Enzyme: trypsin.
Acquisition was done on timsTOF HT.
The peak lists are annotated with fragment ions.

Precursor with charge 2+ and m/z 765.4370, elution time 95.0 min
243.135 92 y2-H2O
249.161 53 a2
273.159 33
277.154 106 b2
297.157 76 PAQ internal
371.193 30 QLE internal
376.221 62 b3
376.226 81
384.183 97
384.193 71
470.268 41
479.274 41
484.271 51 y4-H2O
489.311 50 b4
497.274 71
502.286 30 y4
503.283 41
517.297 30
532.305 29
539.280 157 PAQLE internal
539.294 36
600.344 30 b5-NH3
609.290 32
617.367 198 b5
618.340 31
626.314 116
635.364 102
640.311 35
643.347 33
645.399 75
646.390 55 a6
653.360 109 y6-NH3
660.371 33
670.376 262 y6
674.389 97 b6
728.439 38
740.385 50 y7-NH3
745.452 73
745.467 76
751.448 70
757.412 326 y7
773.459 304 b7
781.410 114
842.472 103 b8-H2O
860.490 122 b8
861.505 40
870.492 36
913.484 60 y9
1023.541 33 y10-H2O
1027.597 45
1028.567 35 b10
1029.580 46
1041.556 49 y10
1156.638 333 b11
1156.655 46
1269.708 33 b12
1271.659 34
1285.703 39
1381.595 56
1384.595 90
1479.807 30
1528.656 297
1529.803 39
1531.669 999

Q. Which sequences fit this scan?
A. {"YLVLQGVSPAQLEL": "99%"}

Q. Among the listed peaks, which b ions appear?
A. b2, b3, b4, b5, b6, b7, b8, b10, b11 and b12.

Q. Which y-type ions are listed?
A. y4, y6, y7, y9 and y10.